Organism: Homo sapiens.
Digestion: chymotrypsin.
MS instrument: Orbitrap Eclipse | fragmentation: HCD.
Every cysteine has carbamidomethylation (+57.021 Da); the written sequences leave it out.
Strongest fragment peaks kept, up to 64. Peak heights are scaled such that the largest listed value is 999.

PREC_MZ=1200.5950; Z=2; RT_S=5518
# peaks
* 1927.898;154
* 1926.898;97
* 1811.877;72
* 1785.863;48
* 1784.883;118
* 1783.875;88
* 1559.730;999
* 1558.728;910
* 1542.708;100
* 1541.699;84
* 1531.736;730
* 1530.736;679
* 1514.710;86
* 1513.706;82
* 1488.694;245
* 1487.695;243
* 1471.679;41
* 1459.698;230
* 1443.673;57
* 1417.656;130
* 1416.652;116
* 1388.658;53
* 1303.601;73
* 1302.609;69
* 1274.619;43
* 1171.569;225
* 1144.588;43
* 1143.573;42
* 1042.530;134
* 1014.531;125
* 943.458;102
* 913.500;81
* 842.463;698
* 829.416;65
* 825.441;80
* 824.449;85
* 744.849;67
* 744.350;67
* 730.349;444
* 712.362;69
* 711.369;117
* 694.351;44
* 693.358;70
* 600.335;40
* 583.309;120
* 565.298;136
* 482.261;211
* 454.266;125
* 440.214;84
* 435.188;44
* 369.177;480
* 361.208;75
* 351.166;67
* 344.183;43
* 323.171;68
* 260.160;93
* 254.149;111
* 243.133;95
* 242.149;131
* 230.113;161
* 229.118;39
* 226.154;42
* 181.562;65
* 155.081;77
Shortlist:
- RNVSTGDVNVEMNAAPGVDLTQL | very high
Elemental formula: C99H166N30O37S | Theoretical neutral mass: 2399.1751 Da | Precursor error: +0.1 ppm | Intensity explained: 85% | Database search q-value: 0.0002 | Source protein: Keratin, type I cytoskeletal 10 (KRT10, P13645) | Organism: Homo sapiens | Observed mass: 2399.175 Da | Residues the ladder does not order: R1-G6, P16-V18, Q22-L23
Peak identities: {"b15 13C": 1559.730, "b15": 1558.728, "a15 13C": 1531.736, "y8": 842.463, "a15": 1530.736, "int(PGVD)": 369.177, "b7": 730.349, "b14 13C": 1488.694, "b14": 1487.695, "a14": 1459.698, "b11": 1171.569, "int(PGVDL)": 482.261, "b19 13C": 1927.898, "b10": 1042.530, "y2-H2O": 242.149, "b13 13C": 1417.656, "a10": 1014.531, "int(PGVDLT)": 583.309, "a18 13C": 1784.883, "b13": 1416.652, "int(PGV)": 254.149, "b9": 943.458, "b15-NH3 13C": 1542.708, "b19": 1926.898, "y2-NH3": 243.133, "y2": 260.160, "a18": 1783.875, "y8-H2O": 824.449, "b15-NH3": 1541.699, "y9": 913.500, "y8-NH3": 825.441, "y3": 361.208, "b12 13C": 1303.601, "b18": 1811.877, "b12": 1302.609, "b14(2+) 13C": 744.849, "b14(2+)": 744.350, "b8": 829.416, "a13": 1388.658, "y17": 1785.863, "y3-NH3": 344.183, "a12": 1274.619, "a11": 1143.573}